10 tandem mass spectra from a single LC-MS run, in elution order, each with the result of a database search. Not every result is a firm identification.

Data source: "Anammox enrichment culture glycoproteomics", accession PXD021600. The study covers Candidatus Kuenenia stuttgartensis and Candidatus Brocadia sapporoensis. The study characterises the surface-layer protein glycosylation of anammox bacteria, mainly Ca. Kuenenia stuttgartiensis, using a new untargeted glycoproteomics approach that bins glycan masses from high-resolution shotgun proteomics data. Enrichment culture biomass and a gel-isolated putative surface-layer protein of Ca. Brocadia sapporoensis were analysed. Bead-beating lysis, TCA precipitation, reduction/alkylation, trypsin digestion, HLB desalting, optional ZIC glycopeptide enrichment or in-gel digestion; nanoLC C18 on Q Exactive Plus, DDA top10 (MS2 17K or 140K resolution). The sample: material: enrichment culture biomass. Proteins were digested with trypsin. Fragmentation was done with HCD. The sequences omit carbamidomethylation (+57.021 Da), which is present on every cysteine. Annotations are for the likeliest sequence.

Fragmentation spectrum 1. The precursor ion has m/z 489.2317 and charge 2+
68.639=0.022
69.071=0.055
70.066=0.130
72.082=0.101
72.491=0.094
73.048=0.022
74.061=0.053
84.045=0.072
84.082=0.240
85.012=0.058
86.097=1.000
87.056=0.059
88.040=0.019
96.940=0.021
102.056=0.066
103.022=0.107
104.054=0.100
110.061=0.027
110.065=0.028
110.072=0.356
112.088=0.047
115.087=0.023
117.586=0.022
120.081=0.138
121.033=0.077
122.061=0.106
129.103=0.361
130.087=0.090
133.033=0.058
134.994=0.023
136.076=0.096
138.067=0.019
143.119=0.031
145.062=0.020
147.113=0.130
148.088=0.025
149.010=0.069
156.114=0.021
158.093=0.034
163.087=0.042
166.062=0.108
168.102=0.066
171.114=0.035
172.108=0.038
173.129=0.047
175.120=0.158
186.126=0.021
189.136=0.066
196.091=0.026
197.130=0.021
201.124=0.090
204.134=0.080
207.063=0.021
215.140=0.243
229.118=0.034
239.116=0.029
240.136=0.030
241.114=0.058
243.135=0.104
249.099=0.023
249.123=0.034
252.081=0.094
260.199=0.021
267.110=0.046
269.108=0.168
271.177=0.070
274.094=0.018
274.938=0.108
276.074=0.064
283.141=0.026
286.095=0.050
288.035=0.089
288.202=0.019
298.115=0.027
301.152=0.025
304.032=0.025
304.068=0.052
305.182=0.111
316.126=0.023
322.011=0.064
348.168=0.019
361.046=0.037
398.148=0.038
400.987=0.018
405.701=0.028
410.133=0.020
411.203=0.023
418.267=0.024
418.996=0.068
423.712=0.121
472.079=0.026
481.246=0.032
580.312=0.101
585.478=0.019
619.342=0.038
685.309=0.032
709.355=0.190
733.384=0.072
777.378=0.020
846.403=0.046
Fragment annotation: 175.120 (y1+); 481.246 (y3+); 580.312 (y4+); 709.355 (y5+); 423.712 (y6++); 269.108 (b2+); 398.148 (b3+); 158.093 (y1-NH3+); 301.152 (y2-NH3+); 241.114 (a2+); 72.082 (imm(V)); 84.045 (imm(E-H2O)); 102.056 (imm(E)); 104.054 (imm(M)); 110.072 (imm(H)); 112.088 (imm(R-NH3)); 136.076 (imm(Y))
Assignment: MHEVYE[Methyl]R - medium
Precursor neutral mass: 976.449 Da

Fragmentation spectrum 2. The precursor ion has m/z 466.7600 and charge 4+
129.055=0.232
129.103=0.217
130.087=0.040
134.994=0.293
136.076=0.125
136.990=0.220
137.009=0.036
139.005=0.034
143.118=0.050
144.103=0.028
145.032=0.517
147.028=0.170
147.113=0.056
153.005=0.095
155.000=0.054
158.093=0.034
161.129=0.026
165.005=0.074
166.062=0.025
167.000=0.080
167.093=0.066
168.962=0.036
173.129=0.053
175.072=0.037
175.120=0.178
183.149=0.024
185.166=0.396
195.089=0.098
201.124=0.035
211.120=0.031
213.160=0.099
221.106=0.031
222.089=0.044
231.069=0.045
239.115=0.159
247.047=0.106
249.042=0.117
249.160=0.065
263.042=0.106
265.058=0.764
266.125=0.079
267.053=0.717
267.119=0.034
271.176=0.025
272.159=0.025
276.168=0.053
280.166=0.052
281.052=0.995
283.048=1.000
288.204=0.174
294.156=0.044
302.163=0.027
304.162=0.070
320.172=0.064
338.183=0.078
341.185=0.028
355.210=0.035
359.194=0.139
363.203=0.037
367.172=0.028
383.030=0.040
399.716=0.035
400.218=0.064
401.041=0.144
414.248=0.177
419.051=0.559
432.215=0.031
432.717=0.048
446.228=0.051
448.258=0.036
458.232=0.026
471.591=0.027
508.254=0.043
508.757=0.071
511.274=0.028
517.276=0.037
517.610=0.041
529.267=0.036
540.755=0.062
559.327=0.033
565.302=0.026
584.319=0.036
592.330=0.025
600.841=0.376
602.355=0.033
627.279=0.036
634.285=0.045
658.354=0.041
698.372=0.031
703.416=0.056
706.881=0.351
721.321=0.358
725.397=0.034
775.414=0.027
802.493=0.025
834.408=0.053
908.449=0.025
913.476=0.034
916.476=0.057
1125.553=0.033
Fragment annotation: 175.120 (y1+); 288.204 (y2+); 916.476 (y8+); 600.841 (y10++); 658.354 (y11++); 706.881 (y12++); 471.591 (y12+++); 775.414 (y13++); 517.276 (y13+++); 213.160 (b2+); 158.093 (y1-NH3+); 271.176 (y2-NH3+); 400.218 (y3-NH3+); 592.330 (y10-NH3++); 698.372 (y12-NH3++); 185.166 (a2+); 517.610 (y13+++ isotope)
Assignment: IVTHPDKRPETTAELR via the M+1 peak - high
Theoretical neutral mass: 1862.0010 Da; Matched intensity: 17%; Cleavages seen: 8 of 15; Precursor neutral mass: 1863.011 Da (M+1 peak)

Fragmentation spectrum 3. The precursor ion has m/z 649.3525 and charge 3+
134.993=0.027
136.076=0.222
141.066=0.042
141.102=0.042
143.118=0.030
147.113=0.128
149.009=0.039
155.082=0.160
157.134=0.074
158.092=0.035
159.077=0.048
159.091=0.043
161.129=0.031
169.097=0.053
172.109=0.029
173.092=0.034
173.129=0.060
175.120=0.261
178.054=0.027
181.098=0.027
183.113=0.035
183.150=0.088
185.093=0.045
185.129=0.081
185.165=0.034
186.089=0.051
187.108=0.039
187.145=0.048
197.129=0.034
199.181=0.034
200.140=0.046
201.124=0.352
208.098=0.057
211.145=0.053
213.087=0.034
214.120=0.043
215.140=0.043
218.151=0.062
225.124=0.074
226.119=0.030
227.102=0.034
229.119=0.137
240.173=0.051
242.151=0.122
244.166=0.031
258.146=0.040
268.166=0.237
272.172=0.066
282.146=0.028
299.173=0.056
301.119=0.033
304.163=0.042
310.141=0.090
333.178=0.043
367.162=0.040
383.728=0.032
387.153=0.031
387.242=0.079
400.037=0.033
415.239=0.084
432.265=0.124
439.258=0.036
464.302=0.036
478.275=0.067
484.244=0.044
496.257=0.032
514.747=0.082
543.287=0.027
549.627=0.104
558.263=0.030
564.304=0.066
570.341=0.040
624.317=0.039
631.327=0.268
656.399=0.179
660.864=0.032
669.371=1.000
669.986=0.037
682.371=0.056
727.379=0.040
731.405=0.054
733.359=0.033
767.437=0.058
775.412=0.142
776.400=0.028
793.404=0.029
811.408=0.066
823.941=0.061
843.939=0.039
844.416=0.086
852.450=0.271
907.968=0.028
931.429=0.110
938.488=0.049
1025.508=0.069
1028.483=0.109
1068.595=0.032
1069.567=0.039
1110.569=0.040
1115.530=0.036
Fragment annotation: 175.120 (y1+); 564.304 (y10++); 669.371 (y12++); 775.412 (y14++); 823.941 (y15++); 549.627 (y15+++); 852.450 (y16++); 242.151 (b2+); 299.173 (b3+); 158.092 (y1-NH3+); 938.488 (y8-NH3+); 1110.569 (y10-NH3+); 660.864 (y12-NH3++); 843.939 (y16-NH3++); 907.968 (y17-NH3++); 225.124 (b2-NH3+); 282.146 (b3-NH3+); 1069.567 (b11-H2O+); 268.166 (int(APV)); 310.141 (int(PPD)); 367.162 (int(GPPD))
Assignment: IQGPPDPITAPVRENNAR via the M+1 peak - fairly high
Theoretical neutral mass: 1944.0177 Da; Matched intensity: 36%; Cleavages seen: 6 of 17; Precursor neutral mass: 1945.036 Da (M+1 peak)

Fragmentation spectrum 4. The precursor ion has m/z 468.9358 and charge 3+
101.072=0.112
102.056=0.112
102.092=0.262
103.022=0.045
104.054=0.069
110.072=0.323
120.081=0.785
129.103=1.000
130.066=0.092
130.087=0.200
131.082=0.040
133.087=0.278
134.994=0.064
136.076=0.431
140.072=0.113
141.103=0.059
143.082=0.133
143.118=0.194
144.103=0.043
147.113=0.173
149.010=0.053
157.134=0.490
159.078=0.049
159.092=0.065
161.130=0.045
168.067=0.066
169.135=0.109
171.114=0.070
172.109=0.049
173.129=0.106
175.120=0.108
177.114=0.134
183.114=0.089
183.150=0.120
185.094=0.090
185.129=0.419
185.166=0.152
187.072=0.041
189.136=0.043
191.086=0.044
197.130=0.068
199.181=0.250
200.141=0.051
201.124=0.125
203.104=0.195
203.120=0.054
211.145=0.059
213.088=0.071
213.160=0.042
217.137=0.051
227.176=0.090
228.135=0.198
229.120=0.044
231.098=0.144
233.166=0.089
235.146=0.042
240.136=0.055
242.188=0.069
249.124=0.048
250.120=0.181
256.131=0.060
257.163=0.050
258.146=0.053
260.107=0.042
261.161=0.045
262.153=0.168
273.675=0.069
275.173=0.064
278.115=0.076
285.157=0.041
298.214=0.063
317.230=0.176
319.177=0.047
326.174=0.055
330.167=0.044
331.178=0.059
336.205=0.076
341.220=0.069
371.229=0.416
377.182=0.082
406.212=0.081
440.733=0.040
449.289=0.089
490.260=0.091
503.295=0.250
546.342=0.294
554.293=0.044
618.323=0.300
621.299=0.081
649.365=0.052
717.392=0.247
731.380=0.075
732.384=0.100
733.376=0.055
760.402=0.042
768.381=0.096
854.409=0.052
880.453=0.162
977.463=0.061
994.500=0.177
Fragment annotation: 189.136 (y1+); 317.230 (y2+); 503.295 (y4+); 618.323 (y5+); 717.392 (y6+); 880.453 (y7+); 440.733 (y7++); 994.500 (y8+); 554.293 (y9++); 185.129 (b2+); 298.214 (b3+); 172.109 (y1-NH3+); 157.134 (a2+); 341.220 (int(LLN)); 377.182 (int(NYV)); 102.056 (imm(E)); 136.076 (imm(Y))
Assignment: IALLNYVDGEKR[Methyl] - medium; IALLNYVDGEK[Methyl]R - very low
Localization is not certain.
Precursor neutral mass: 1403.786 Da

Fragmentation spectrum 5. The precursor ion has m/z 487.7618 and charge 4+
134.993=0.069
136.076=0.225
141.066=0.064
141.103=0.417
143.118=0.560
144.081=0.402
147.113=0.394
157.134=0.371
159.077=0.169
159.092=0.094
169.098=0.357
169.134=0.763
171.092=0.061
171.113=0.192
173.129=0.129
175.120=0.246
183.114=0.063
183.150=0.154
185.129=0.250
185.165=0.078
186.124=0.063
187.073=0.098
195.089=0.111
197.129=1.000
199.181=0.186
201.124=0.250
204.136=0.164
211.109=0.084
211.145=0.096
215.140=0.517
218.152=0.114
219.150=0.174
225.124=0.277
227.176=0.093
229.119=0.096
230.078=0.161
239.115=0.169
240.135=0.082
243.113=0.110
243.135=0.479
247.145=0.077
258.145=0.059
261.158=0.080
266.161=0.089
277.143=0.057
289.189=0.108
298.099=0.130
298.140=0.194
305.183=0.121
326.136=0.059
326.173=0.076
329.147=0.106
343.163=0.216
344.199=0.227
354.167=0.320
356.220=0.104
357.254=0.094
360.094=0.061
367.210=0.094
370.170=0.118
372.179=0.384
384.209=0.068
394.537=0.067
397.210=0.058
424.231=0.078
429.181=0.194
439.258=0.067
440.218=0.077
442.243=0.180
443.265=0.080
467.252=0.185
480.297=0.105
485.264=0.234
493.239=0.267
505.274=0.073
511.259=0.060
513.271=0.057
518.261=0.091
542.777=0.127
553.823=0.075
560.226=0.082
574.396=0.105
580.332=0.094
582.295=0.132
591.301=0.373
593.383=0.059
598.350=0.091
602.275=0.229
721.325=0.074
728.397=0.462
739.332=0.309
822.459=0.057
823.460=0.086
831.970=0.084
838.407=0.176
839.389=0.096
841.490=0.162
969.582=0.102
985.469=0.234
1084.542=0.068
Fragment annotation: 147.113 (y1+); 204.136 (y2+); 305.183 (y3+); 442.243 (y4+); 602.275 (y5+); 739.332 (y6+); 370.170 (y6++); 838.407 (y7+); 985.469 (y8+); 493.239 (y8++); 1084.542 (y9+); 542.777 (y9++); 591.301 (y10++); 394.537 (y10+++); 243.135 (b2+); 372.179 (b3+); 485.264 (b4+); 598.350 (b5+); 186.124 (y2-H2O+); 424.231 (y4-H2O+); 721.325 (y6-H2O+); 582.295 (y10-H2O++); 225.124 (b2-H2O+); 354.167 (b3-H2O+); 467.252 (b4-H2O+); 580.332 (b5-H2O+); 215.140 (a2+); 344.199 (int(PVF)); 356.220 (int(IEL)); 443.265 (int(PVFV))
Assignment: EIELLPAPVFVHCHTGK via the M+1 peak - high
Theoretical neutral mass: 1946.0084 Da; Matched intensity: 35%; Cleavages seen: 14 of 16; Precursor neutral mass: 1947.018 Da (M+1 peak)

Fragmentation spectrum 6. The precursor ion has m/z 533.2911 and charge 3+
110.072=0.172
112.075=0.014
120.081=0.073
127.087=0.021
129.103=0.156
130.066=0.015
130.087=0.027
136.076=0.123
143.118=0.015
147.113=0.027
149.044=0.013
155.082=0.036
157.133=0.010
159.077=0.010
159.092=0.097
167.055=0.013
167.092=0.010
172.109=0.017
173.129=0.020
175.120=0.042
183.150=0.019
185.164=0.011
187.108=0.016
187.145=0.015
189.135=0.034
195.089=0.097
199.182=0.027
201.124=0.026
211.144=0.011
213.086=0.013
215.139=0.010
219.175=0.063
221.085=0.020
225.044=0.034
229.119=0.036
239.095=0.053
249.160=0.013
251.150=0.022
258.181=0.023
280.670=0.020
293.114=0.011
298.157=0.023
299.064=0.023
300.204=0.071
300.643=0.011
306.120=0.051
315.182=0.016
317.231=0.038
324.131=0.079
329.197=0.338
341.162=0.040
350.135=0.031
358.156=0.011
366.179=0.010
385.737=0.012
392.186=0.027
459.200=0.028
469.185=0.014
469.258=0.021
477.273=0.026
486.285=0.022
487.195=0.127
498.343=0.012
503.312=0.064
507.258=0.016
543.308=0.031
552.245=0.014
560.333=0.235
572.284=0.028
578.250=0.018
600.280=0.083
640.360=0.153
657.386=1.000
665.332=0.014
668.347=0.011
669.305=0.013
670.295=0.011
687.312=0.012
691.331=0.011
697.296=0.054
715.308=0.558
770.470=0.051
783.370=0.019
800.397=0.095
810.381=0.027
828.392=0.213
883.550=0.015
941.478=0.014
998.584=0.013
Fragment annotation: 189.135 (y1+); 317.231 (y2+); 503.312 (y3+); 560.333 (y4+); 280.670 (y4++); 657.386 (y5+); 329.197 (y5++); 770.470 (y6+); 385.737 (y6++); 883.550 (y7+); 998.584 (y8+); 195.089 (b2+); 324.131 (b3+); 487.195 (b4+); 600.280 (b5+); 300.643 (b5++); 715.308 (b6+); 358.156 (b6++); 828.392 (b7+); 941.478 (b8+); 172.109 (y1-NH3+); 300.204 (y2-NH3+); 486.285 (y3-NH3+); 543.308 (y4-NH3+); 640.360 (y5-NH3+); 306.120 (b3-H2O+); 469.185 (b4-H2O+); 697.296 (b6-H2O+); 810.381 (b7-H2O+); 167.092 (a2+); 459.200 (a4+); 572.284 (a5+); 687.312 (a6+); 800.397 (a7+); 127.087 (int(PG-CO)); 155.082 (int(PG)); 183.150 (int(LP-CO)); 201.124 (int(LD-CO)); 211.144 (int(LP)); 229.119 (int(LD)); 293.114 (int(EY)); 315.182 (int(WK)); 341.162 (int(PGW)); 350.135 (int(GEY)); 392.186 (int(YLD)); 469.258 (int(PGWK)); 110.072 (imm(H)); 136.076 (imm(Y)); 159.092 (imm(W))
Assignment: HGEYLDLLPGWKR[Methyl] - low; HGEYLDLLPGWK[Methyl]R - low
Localization is not certain.
Precursor neutral mass: 1596.851 Da

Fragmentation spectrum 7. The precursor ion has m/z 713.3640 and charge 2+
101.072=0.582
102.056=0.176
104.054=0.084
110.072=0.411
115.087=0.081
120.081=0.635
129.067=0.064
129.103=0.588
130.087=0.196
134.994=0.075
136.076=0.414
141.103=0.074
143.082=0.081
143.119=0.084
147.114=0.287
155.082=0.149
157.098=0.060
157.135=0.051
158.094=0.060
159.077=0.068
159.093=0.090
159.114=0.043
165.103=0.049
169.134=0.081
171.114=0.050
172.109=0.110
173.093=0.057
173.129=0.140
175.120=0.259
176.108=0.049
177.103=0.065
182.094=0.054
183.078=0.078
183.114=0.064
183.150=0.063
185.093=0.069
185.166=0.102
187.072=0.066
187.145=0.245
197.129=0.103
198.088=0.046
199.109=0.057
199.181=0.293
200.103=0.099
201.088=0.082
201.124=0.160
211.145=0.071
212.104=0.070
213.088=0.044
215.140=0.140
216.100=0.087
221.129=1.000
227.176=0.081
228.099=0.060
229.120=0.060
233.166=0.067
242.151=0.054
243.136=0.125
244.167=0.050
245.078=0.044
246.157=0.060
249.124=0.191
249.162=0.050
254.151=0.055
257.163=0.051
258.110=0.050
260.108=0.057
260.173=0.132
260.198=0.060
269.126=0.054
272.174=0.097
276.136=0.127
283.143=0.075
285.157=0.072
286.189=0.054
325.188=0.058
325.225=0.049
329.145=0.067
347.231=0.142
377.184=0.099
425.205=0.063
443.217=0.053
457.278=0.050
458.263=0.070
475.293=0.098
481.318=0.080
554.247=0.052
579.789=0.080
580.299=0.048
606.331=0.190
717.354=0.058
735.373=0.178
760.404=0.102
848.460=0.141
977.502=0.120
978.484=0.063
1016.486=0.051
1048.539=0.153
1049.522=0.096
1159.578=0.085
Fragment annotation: 147.114 (y1+); 260.198 (y2+); 347.231 (y3+); 475.293 (y4+); 606.331 (y5+); 735.373 (y6+); 848.460 (y7+); 977.502 (y8+); 1048.539 (y9+); 249.124 (b2+); 377.184 (b3+); 129.103 (y1-H2O+); 130.087 (y1-NH3+); 457.278 (y4-H2O+); 458.263 (y4-NH3+); 1159.578 (y10-NH3+); 221.129 (a2+); 329.145 (int(QAE)); 443.217 (int(AEIE)); 101.072 (imm(Q)); 102.056 (imm(E)); 104.054 (imm(M)); 120.081 (imm(F))
Assignment: TFQAEIEMQSLK via the M+1 peak - high
Theoretical neutral mass: 1423.7017 Da; Matched intensity: 43%; Cleavages seen: 10 of 11; Precursor neutral mass: 1424.713 Da (M+1 peak)

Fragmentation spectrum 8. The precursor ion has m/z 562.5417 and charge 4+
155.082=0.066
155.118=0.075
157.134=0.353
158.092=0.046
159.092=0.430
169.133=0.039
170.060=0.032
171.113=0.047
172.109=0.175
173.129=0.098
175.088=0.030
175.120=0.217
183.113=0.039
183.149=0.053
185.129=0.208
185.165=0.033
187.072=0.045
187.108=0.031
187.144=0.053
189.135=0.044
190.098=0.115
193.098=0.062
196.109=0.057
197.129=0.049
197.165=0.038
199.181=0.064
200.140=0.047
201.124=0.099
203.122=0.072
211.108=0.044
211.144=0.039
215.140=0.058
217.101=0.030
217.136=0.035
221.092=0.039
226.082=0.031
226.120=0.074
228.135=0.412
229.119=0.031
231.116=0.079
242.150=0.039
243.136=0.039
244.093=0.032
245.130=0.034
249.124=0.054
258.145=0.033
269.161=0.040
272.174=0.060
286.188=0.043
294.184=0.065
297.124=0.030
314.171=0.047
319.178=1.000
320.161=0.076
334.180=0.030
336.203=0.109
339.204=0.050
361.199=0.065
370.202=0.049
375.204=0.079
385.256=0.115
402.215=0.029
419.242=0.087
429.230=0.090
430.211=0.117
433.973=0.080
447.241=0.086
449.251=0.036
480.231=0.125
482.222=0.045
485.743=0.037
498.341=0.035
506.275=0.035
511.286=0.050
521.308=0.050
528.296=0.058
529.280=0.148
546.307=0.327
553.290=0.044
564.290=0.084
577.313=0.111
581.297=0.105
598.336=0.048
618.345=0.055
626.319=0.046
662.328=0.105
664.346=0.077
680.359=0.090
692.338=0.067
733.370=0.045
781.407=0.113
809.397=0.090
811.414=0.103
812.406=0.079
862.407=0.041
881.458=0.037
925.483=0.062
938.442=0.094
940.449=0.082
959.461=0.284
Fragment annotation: 175.120 (y1+); 361.199 (y2+); 618.345 (y4+); 733.370 (y5+); 245.130 (y5+++); 862.407 (y6+); 959.461 (y7+); 480.231 (y7++); 598.336 (b5+); 506.275 (b9++); 158.092 (y1-NH3+); 226.120 (b2-NH3+); 339.204 (b3-NH3+); 581.297 (b5-NH3+); 159.092 (imm(W))
Assignment: KNINQWAVGYIPEDKEWR via the M+1 peak - fairly high
Theoretical neutral mass: 2245.1280 Da; Matched intensity: 18%; Cleavages seen: 8 of 17; Precursor neutral mass: 2246.138 Da (M+1 peak)

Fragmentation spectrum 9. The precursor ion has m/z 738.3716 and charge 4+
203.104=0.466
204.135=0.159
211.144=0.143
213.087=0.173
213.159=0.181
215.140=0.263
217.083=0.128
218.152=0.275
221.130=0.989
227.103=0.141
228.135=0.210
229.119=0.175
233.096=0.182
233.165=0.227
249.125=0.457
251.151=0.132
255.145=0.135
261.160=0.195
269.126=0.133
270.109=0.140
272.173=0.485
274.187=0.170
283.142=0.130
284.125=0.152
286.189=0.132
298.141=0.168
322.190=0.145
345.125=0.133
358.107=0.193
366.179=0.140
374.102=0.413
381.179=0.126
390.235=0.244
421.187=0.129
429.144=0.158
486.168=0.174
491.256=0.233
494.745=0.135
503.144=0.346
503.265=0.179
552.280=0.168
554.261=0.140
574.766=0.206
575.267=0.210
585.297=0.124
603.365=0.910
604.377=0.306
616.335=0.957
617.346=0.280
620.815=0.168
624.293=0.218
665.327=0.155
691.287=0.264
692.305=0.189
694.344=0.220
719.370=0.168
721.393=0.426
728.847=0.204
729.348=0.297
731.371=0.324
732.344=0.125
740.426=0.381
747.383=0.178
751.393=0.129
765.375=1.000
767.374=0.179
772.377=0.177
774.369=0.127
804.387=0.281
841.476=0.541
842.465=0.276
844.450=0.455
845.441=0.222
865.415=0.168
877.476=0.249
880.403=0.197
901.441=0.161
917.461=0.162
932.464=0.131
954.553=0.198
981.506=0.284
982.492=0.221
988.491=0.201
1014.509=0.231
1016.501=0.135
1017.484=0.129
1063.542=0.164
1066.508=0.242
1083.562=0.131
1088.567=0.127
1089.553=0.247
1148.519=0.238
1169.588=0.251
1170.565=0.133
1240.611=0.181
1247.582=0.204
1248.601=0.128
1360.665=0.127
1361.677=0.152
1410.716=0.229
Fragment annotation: 218.152 (y2+); 390.235 (y4+); 616.335 (y6+); 731.371 (y7+); 366.179 (y7++); 844.450 (y8+); 981.506 (y9+); 491.256 (y9++); 1169.588 (y11+); 585.297 (y11++); 1240.611 (y12+); 620.815 (y12++); 694.344 (y13++); 747.383 (y21+++); 203.104 (b2+); 554.261 (b10++); 345.125 (b3-H2O+); 692.305 (b6-H2O+); 298.141 (int(PEA))
Assignment: TTCSFIRPGSNEVLFASTHLDPEATAK via the M+1 peak - fairly high
Theoretical neutral mass: 2948.4338 Da; Matched intensity: 21%; Cleavages seen: 12 of 26; Precursor neutral mass: 2949.457 Da (M+1 peak)

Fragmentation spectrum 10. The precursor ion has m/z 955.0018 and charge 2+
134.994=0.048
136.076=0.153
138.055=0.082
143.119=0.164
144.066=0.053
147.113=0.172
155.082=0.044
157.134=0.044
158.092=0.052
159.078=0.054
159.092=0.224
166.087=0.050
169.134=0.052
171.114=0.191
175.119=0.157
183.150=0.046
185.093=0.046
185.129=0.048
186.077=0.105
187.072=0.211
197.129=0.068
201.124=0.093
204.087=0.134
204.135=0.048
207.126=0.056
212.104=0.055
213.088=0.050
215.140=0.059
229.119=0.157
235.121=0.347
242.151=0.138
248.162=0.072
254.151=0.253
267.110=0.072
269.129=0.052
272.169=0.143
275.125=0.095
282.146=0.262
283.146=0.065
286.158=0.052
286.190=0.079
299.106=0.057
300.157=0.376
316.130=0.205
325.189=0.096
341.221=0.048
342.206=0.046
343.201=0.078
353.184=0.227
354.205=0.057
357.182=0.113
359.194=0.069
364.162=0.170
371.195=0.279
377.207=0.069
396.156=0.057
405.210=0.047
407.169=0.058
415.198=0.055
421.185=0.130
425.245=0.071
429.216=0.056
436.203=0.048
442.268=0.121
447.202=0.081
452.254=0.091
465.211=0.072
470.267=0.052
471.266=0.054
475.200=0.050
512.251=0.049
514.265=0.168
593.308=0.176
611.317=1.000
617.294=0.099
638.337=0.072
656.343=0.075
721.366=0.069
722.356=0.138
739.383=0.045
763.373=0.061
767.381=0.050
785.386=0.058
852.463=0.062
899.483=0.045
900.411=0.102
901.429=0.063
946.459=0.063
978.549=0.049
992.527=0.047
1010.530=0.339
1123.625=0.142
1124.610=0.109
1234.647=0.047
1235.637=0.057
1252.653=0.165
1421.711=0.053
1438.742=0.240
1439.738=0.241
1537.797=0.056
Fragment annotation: 147.113 (y1+); 248.162 (y2+); 377.207 (y3+); 514.265 (y4+); 611.317 (y5+); 739.383 (y6+); 852.463 (y7+); 1010.530 (y9+); 1123.625 (y10+); 1252.653 (y11+); 1438.742 (y12+); 1537.797 (y13+); 187.072 (b2+); 300.157 (b3+); 371.195 (b4+); 470.267 (b5+); 656.343 (b6+); 785.386 (b7+); 359.194 (y3-H2O+); 593.308 (y5-H2O+); 721.366 (y6-H2O+); 722.356 (y6-NH3+); 992.527 (y9-H2O+); 1234.647 (y11-H2O+); 1235.637 (y11-NH3+); 1421.711 (y12-NH3+); 282.146 (b3-H2O+); 353.184 (b4-H2O+); 452.254 (b5-H2O+); 638.337 (b6-H2O+); 767.381 (b7-H2O+); 159.078 (a2+); 343.201 (a4+); 442.268 (a5+); 143.119 (int(GI-CO)); 157.134 (int(IA-CO)); 171.114 (int(GI)); 185.129 (int(IA)); 197.129 (int(TL-H2O)); 207.126 (int(PH-CO)); 215.140 (int(TL)); 235.121 (int(PH)); 242.151 (int(LQ)); 267.110 (int(HE)); 286.158 (int(VW)); 316.130 (int(WE)); 341.221 (int(GIAV)); 364.162 (int(PHE)); 415.198 (int(VWE)); 429.216 (int(WEL)); 465.211 (int(PHET)); 159.092 (imm(W)); 1439.738 (y12+ isotope)
Assignment: EGIAVWELGTLQPHETK via the M+1 peak - high
Theoretical neutral mass: 1906.9789 Da; Matched intensity: 67%; Cleavages seen: 14 of 16; Precursor neutral mass: 1907.989 Da (M+1 peak)